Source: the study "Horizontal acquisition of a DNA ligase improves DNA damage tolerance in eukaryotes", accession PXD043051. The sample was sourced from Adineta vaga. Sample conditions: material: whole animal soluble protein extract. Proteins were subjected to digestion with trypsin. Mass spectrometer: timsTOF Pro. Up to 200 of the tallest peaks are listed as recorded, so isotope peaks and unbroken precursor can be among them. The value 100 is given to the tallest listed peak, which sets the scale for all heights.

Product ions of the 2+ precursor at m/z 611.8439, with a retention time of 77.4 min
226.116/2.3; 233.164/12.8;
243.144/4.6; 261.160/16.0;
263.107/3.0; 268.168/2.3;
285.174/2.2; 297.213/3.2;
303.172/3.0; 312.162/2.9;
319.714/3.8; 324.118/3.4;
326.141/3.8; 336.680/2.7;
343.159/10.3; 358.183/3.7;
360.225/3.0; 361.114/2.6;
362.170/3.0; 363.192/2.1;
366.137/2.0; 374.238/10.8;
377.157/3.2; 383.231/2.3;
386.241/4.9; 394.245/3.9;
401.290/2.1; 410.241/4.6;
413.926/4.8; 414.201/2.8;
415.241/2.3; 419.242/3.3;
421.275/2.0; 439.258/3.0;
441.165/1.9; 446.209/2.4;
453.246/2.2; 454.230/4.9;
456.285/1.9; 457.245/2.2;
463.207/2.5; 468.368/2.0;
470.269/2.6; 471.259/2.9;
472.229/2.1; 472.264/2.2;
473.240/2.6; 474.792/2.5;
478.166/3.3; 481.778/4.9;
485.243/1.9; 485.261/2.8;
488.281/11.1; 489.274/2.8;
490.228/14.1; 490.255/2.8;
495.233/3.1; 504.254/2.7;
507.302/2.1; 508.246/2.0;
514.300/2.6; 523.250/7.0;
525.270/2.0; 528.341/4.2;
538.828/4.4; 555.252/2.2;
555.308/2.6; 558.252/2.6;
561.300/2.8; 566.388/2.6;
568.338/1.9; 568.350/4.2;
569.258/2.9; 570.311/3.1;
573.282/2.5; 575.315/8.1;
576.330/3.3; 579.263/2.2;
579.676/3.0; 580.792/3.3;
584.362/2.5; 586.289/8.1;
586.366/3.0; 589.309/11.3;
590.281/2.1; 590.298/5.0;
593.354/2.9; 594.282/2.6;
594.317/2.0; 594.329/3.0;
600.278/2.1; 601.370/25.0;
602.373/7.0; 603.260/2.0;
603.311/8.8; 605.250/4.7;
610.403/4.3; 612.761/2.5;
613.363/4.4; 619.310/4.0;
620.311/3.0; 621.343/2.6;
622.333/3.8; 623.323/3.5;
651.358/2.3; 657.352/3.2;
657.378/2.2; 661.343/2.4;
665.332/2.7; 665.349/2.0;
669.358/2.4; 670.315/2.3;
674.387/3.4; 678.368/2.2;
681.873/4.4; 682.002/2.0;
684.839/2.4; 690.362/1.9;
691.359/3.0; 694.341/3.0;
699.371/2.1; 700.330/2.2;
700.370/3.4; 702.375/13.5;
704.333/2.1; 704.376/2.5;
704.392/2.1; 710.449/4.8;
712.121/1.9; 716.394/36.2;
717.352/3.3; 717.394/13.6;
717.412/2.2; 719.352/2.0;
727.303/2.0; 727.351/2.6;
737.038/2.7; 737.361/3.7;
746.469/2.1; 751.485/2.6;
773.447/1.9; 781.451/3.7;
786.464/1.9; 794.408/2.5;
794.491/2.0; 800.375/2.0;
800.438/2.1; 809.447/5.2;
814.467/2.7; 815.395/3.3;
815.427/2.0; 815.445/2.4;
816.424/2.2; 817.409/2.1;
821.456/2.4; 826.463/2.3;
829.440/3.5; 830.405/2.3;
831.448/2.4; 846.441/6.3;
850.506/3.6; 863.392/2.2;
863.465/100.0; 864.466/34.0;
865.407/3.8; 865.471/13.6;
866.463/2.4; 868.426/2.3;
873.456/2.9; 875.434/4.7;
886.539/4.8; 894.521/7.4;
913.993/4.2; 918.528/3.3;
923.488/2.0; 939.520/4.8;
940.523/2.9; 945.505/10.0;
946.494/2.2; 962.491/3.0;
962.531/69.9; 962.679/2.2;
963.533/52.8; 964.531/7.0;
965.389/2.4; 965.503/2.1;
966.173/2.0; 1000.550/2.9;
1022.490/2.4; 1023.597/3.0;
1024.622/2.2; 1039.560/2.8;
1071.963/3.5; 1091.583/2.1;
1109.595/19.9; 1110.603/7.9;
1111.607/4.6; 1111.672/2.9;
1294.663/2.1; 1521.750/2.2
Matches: unassigned
Precursor neutral mass: 1221.673 Da